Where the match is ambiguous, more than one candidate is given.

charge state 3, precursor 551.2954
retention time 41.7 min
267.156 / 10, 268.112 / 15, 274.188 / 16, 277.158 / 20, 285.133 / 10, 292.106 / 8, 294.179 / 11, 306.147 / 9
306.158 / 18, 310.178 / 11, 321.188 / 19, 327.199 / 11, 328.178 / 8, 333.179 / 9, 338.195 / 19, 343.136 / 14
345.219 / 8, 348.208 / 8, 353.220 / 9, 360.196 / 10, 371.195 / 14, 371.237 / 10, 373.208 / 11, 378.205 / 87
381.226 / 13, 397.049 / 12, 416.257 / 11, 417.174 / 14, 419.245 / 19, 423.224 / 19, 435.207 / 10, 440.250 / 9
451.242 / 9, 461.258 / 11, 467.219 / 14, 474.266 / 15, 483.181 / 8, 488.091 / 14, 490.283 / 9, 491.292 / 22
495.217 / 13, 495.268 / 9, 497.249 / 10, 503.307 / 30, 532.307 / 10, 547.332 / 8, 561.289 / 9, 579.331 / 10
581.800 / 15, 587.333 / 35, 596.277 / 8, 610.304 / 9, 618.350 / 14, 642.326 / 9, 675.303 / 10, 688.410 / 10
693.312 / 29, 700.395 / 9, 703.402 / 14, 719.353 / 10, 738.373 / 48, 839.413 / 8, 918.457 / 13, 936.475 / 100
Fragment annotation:
* 360.196 = b3-H2O
* 378.205 = b3
* 381.226 = y3
* 491.292 = b4
* 495.268 = y4
* 610.304 = internal-PQPTW
* 693.312 = internal-PTWGNH
* 738.373 = y6
* 839.413 = y7
* 918.457 = y8-H2O
* 936.475 = y8
Shortlist: {"TIYIPQPTWGNHPK": "99%"}
Molecular formula: C78H114N20O20 | Precursor error: +7.6 ppm | Neutral mass: 1650.864 Da | Residues whose order the peaks leave open: T1-Y3, P5-Q6, W9-G10, H12-K14

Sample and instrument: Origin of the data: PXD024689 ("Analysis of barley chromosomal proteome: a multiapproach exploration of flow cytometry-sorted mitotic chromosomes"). The sample under study is from Hordeum vulgare. Sample conditions: strain: Morex. Proteins were proteolysed with trypsin. What were the spectra measured on? maXis.